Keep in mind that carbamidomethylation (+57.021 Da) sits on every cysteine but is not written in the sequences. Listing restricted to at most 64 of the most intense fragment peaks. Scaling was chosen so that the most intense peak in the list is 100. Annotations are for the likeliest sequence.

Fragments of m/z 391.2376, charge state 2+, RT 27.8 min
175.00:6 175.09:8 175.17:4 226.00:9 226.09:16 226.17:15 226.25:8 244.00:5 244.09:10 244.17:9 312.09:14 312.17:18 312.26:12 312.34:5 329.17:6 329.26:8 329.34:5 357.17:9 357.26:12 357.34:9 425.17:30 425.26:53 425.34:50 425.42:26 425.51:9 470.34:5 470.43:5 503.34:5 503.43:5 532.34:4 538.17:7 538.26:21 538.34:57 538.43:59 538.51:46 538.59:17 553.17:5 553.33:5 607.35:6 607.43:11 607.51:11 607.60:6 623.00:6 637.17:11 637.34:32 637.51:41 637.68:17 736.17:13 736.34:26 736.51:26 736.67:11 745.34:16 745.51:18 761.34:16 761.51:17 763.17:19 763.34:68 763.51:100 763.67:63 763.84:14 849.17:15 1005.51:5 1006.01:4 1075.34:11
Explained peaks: y1 +R (175.09); y2 +H (312.17); y3 +I (425.26); y4 +I (538.43); y5 +V (637.51); b3 +GSV (244.09); b4 +I (357.26); b5 +I (470.43); b6 +H (607.43); b3-H2O (226.09); a4 (329.26)
Peptide call: GSVIIHR [80%] / none of these [20%]
Observed mass: 780.461 Da

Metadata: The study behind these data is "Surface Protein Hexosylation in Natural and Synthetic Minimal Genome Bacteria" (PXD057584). The study covers Mycoplasmoides genitalium G37 and Mycoplasma mycoides subsp. capri str. GM12. Sample conditions: strain: JCVI-Syn3A; material: membrane-enriched cell fraction; genotype: synthetic minimal genome; medium: SP4 medium with 3 mg/mL maltose; time: stationary phase; extract: trypsin/Lys-C digest, C18 cleanup. enzyme=trypsin. Analysis was carried out on LTQ Orbitrap Velos Pro. Low-resolution MS/MS; allow 0.5 m/z on fragment masses.